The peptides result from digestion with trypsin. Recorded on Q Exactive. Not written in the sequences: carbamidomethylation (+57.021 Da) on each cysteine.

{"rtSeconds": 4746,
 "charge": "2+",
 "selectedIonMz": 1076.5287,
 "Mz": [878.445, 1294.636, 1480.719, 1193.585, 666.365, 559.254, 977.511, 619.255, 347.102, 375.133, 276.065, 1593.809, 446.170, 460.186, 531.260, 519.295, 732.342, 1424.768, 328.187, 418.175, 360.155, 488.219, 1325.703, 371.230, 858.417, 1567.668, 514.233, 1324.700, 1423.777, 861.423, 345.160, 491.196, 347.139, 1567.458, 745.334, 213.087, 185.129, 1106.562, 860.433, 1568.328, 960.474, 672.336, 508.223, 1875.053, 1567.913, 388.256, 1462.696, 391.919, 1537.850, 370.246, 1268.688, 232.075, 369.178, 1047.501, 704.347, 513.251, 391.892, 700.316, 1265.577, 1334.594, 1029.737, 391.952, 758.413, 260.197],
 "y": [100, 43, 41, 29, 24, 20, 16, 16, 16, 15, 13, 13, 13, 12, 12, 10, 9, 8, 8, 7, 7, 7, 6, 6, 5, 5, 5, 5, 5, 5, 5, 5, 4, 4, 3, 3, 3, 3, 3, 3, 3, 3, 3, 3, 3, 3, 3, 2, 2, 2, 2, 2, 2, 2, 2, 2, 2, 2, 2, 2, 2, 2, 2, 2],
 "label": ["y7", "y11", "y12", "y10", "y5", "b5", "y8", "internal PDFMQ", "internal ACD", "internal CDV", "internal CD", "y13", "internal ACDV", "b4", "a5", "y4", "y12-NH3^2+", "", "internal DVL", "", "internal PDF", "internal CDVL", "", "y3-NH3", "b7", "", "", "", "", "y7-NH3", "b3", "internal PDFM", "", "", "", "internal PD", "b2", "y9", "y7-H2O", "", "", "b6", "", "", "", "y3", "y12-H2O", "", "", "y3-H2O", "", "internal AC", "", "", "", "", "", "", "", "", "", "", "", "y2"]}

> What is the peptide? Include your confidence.
IACDVLWTSEVPDFMQLK [very strong, 99%]

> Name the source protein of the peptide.
ABC transporter substrate-binding protein (FUT82_16130, A0A0B7GUW2, Treponema phagedenis), residues 83 to 100.

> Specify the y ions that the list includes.
y2, y3, y4, y5, y7, y8, y9, y10, y11, y12 and y13.

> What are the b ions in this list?
b2, b3, b4, b5, b6 and b7.

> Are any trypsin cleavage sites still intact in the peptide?
Zero missed sites.